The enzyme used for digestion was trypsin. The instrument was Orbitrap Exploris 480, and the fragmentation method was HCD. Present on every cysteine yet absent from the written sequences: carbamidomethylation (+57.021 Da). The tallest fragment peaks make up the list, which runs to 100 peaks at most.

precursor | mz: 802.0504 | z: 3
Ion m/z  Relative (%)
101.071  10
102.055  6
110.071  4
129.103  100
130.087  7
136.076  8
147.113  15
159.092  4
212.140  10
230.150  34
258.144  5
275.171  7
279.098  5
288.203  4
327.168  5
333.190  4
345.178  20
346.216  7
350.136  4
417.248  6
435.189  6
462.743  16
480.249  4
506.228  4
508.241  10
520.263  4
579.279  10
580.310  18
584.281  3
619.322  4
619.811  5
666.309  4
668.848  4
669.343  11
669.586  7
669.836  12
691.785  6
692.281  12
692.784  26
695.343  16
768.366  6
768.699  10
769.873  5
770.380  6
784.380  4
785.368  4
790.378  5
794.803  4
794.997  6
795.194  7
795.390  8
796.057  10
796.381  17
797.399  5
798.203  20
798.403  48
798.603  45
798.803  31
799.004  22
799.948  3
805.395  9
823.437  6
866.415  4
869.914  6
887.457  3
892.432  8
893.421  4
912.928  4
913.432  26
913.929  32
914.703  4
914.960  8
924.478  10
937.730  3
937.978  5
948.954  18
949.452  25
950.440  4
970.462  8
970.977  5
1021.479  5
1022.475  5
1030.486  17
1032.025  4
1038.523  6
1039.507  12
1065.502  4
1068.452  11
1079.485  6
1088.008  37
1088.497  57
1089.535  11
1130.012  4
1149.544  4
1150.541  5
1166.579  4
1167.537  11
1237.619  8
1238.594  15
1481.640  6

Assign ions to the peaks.
147.113: y1 +K
275.171: y2 +Q
417.248: y4 +AA
580.310: y5 +Y
695.343: y6 +D
823.437: y7 +K
924.478: y8 +T
462.743: y8++
1038.523: y9 +N
1166.579: y10 +Q
1237.619: y11 +A
619.322: y11++
668.848: y12++ +V
769.873: y14++ +SD
805.395: y15++ +A
869.914: y16++ +E
913.432: y17++ +S
948.954: y18++ +A
1030.486: y19++ +Y
1088.008: y20++ +D
768.366: y21+++ +K
230.150: b2 +TK
345.178: b3 +D
508.241: b4 +Y
579.279: b5 +A
666.309: b6 +S
1068.452: b10
912.928: b17++
129.103: y1-H2O
130.087: y1-NH3
258.144: y2-NH3
1149.544: y10-NH3
1079.485: y20-NH3++
212.140: b2-H2O
327.168: b3-H2O
480.249: a4
796.381: p-NH3+++
350.136: internal-DYA
101.071: Imm-Q
102.055: Imm-E
136.076: Imm-Y
768.699: y21+++ isotope
770.380: y14++ isotope
913.929: y17++ isotope
949.452: y18++ isotope
1150.541: y10-NH3 isotope

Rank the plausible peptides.
TKDYASEASDVAQNTKDYAAQK [99%]